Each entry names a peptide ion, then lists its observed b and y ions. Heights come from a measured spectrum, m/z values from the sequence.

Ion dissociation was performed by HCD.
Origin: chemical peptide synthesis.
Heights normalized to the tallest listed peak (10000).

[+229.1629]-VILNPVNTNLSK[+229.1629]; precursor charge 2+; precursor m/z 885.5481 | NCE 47
<pre>
329.239 (10000) (b1);
376.276 (1300) (y1);
442.323 (5400) (b2);
463.308 (1500) (y2);
555.407 (2000) (b3);
576.392 (600) (y3);
669.450 (1899) (b4);
690.435 (400) (y4);
766.502 (200) (b5);
791.482 (300) (y5);
905.525 (200) (y6);
1101.646 (200) (y8)
</pre>

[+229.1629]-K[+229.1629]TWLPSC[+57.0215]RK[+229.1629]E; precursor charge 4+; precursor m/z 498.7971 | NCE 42
<pre>
148.060 (1700) (y1);
294.218 (2300) (b1^2);
344.742 (3501) (b2^2);
437.781 (10000) (b3^2);
454.745 (400) (y5^2);
494.323 (6299) (b4^2);
496.623 (400) (b8^3);
503.271 (2800) (y6^2);
505.318 (3000) (y2);
559.813 (800) (y7^2);
586.366 (800) (b6^2);
587.428 (600) (b1);
652.853 (600) (y8^2);
666.381 (400) (b7^2);
688.476 (400) (b2);
703.377 (1200) (y9^2);
744.432 (300) (b8^2);
874.555 (500) (b3);
1005.535 (1600) (y6)
</pre>

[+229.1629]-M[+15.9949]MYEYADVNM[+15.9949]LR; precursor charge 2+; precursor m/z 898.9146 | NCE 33
<pre>
175.119 (9331) (y1);
288.203 (3110) (y2);
377.206 (3333) (b1);
435.238 (444) (y3);
508.246 (2888) (b2);
549.281 (889) (y4);
648.350 (10000) (y5);
671.309 (1333) (b3);
763.377 (889) (y6);
800.352 (7778) (b4);
834.414 (7998) (y7);
963.415 (1333) (b5);
997.477 (1777) (y8);
1034.453 (889) (b6);
1126.520 (667) (y9);
1149.479 (4666) (b7);
1248.548 (889) (b8);
1289.583 (889) (y10);
1362.591 (444) (b9);
1420.624 (889) (y11)
</pre>

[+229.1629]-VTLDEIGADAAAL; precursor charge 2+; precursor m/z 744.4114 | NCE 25
<pre>
132.102 (588) (y1);
203.139 (1961) (y2);
274.176 (785) (y3);
329.239 (392) (b1);
345.213 (196) (y4);
430.286 (196) (b2);
543.370 (785) (b3);
588.299 (196) (y7);
658.397 (1373) (b4);
787.440 (8630) (b5);
900.524 (10000) (b6);
957.545 (2158) (b7);
1028.583 (2354) (b8);
1143.609 (2354) (b9);
1214.647 (1961) (b10);
1285.684 (1373) (b11);
1356.721 (196) (b12)
</pre>

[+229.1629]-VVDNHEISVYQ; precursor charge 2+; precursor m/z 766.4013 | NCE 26
<pre>
147.076 (1129) (y1);
310.140 (3872) (y2);
329.239 (161) (b1);
397.722 (1290) (b5^2);
409.208 (323) (y3);
428.307 (161) (b2);
462.243 (10000) (b6^2);
496.240 (645) (y4);
518.785 (9194) (b7^2);
543.334 (2097) (b3);
562.301 (10000) (b8^2);
609.324 (484) (y5);
611.835 (3547) (b9^2);
657.377 (1129) (b4);
693.367 (5000) (b10^2);
794.436 (1451) (b5);
875.426 (161) (y7);
923.478 (2903) (b6);
989.469 (323) (y8);
1036.562 (2742) (b7);
1123.594 (968) (b8);
1203.564 (161) (y10);
1222.663 (1774) (b9);
1385.726 (323) (b10)
</pre>

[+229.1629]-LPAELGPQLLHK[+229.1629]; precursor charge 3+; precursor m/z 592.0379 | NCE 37
<pre>
257.171 (4600) (y2^2);
313.713 (1200) (y3^2);
343.254 (3601) (b1);
370.255 (600) (y4^2);
376.276 (5601) (y1);
482.811 (1600) (y6^2);
511.321 (1801) (y7^2);
513.335 (10000) (y2);
567.863 (600) (y8^2);
626.419 (5000) (y3);
632.385 (200) (y9^2);
640.387 (5898) (b4);
667.903 (100) (y10^2);
699.919 (100) (b11^2);
716.430 (1600) (y11^2);
739.503 (2200) (y4);
753.471 (4199) (b5);
810.492 (8398) (b6);
867.561 (400) (y5);
964.614 (700) (y6);
1021.636 (700) (y7);
1035.604 (2200) (b8);
1134.720 (200) (y8);
1148.688 (800) (b9);
1261.772 (600) (b10)
</pre>

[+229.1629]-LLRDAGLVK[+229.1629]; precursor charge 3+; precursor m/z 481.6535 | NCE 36
<pre>
238.176 (400) (y2^2);
306.723 (1600) (b3^2);
343.254 (1801) (b1);
364.237 (5498) (b4^2);
376.276 (10000) (y1);
399.755 (500) (b5^2);
428.266 (1100) (b6^2);
456.338 (1700) (b2);
475.344 (10000) (y2);
484.808 (1600) (b7^2);
494.311 (500) (y7^2);
534.342 (1600) (b8^2);
550.853 (1100) (y8^2);
588.428 (1801) (y3);
612.439 (200) (b3);
716.487 (2600) (y5);
727.466 (800) (b4);
798.503 (100) (b5);
831.514 (1400) (y6);
855.525 (500) (b6);
968.609 (1100) (b7);
1067.677 (800) (b8)
</pre>

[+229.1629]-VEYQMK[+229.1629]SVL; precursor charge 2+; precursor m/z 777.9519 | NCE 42
<pre>
231.170 (2400) (y2);
329.239 (7998) (b1);
458.281 (10000) (b2);
619.354 (2600) (b6^2);
621.345 (3999) (b3);
662.870 (2400) (b7^2);
675.460 (2700) (y4);
749.403 (6802) (b4);
806.501 (2000) (y5);
880.444 (2700) (b5);
934.559 (1100) (y6);
1097.623 (1100) (y7)
</pre>

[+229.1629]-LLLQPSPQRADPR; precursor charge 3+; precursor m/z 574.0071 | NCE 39
<pre>
175.119 (3401) (y1);
272.172 (10000) (y2);
343.254 (1200) (b1);
456.338 (1600) (b2);
569.422 (1300) (b3);
631.893 (300) (b9^2);
667.411 (200) (b10^2);
697.481 (1300) (b4);
724.925 (5098) (b11^2);
839.448 (100) (y7);
881.566 (200) (b6);
1023.533 (100) (y9)
</pre>

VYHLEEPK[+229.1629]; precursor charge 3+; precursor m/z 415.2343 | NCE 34
<pre>
237.168 (5898) (y2^2);
376.276 (9102) (y1);
400.198 (4199) (b3);
473.328 (10000) (y2);
513.282 (1400) (b4);
642.325 (1300) (b5);
731.414 (300) (y4);
771.367 (300) (b6);
844.498 (300) (y5)
</pre>

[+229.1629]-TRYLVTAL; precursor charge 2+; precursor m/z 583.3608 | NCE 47
<pre>
132.102 (10000) (y1);
203.139 (5855) (y2);
304.187 (488) (y3);
331.218 (3172) (b1);
382.237 (7808) (b4^2);
431.771 (2927) (b5^2);
482.295 (1708) (b6^2);
487.319 (3416) (b2);
517.813 (488) (b7^2);
650.382 (1708) (b3);
763.466 (2927) (b4);
862.535 (732) (b5);
963.582 (488) (b6)
</pre>